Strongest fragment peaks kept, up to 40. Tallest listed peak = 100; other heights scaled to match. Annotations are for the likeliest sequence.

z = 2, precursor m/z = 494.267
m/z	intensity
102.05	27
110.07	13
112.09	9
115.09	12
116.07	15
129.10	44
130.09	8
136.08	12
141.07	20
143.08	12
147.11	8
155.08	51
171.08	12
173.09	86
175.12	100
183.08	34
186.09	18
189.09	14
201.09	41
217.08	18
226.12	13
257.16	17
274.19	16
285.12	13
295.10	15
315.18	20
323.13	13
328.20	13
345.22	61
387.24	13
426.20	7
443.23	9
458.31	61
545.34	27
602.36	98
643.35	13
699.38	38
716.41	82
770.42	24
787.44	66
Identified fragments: 175.12 [y1 +R], 274.19 [y2 +V], 345.22 [y3 +A], 458.31 [y4 +L], 545.34 [y5 +S], 602.36 [y6 +G], 716.41 [y7 +N], 787.44 [y8 +A], 201.09 [b2 +EA], 257.16 [y2-17], 328.20 [y3-17], 699.38 [y7-17], 770.42 [y8-17], 183.08 [b2-18], 102.05 [a1], 173.09 [a2], 115.09 [int. AA-28], 143.08 [int. AA], 186.09 [int. AN], 112.09 [imm. R-17]
What it could be:
1. EAANGSLAVR, probability 99%
Formula: C40H70N14O15; Theoretical neutral mass: 986.5145 Da; Share of listed intensity explained: 72%; Backbone bonds with an ion: 8 of 9; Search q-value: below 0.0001; Protein match: Threonine--tRNA ligase (thrS, A0A0B7GZ01); Neutral mass: 986.519 Da

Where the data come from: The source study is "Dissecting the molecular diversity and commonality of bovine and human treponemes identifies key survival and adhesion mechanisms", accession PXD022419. Sample conditions: material: cell pellet. The peptides come from proteins digested with trypsin. The measurements were made on Q Exactive.